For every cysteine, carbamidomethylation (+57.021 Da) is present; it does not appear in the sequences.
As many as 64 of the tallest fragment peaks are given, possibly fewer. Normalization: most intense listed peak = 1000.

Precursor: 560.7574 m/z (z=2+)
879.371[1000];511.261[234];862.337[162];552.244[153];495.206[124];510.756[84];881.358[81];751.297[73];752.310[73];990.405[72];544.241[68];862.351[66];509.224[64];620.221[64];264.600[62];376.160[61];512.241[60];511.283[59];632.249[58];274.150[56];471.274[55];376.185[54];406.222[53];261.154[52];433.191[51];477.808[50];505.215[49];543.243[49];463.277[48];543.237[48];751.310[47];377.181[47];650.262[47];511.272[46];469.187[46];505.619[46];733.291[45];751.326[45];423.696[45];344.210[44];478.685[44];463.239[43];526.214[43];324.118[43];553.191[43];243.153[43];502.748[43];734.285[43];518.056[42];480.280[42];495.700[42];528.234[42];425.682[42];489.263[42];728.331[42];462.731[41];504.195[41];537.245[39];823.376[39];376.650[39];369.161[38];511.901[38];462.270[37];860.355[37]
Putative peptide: LQGATCNN(deam)NK
Probability: 0.70
Other possibilities: LQGATCNNN(deam)K (prob. 0.20); LQGATCN(deam)NNK (prob. 0.05)
Protein: Cytoplasmic dynein 1 heavy chain 1 (DYNC1H1, Q14204); Position in protein: 4565-4574; Neutral mass: 1119.500 Da
Explained peaks (best match):
| m/z | ion |
|---|---|
| 261.154 | y2 |
| 376.160 | y6^2+ |
| 376.185 | y3 |
| 495.206 | y9-H2O^2+ |
| 495.700 | y9-NH3^2+ |
| 552.244 | precursor-NH3^2+ |
| 650.262 | y5 |
| 733.291 | y6-H2O |
| 734.285 | y6-NH3 |
| 751.310 | y6 |
| 860.355 | b8 |
| 862.337 | y8-NH3 |
| 879.371 | y8 |
| 990.405 | y9-NH3 |

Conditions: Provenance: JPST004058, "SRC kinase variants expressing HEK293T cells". The material is from Homo sapiens. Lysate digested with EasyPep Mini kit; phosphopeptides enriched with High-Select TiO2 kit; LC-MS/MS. Sample conditions: strain: HEK293T; material: cell lysate; extract: TiO2 phosphopeptide enrichment. The proteins were cleaved with trypsin.